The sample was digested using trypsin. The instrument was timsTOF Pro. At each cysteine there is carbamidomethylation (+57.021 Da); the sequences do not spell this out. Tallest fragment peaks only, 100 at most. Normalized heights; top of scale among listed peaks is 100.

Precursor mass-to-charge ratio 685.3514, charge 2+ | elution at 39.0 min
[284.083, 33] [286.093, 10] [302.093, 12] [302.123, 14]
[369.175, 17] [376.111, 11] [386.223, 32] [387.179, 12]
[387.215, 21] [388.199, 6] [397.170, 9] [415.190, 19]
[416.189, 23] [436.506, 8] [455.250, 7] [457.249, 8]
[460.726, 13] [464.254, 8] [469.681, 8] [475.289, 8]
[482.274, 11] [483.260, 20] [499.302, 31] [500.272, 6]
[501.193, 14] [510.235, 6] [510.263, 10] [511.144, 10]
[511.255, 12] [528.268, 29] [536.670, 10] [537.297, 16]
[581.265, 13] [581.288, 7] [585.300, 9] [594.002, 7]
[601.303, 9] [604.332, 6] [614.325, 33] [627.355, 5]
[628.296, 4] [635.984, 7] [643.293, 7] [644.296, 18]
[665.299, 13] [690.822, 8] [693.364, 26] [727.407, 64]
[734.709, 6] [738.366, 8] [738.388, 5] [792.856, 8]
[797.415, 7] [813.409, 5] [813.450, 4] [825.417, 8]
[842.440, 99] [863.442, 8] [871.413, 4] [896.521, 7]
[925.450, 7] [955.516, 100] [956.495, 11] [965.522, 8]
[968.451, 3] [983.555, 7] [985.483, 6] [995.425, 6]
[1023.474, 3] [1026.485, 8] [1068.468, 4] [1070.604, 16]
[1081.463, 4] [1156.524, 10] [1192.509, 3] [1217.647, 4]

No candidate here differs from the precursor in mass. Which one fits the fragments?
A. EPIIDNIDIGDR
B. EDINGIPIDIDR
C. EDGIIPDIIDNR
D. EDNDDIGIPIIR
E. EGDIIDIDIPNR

It is E, EGDIIDIDIPNR. Matched b and y fragment ions: 0 for A, 0 for B, 5 for C, 0 for D and 10 for E.

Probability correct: 99%
Matched peaks:
284.083: b3-H2O
302.093: b3
397.170: b4-H2O
415.190: b4
482.274: y4-NH3
499.302: y4
500.272: a5
510.263: b5-H2O
528.268: b5
614.325: y5
643.293: b6
727.407: y6
738.366: b7-H2O
825.417: y7-NH3
842.440: y7
871.413: b8
955.516: y8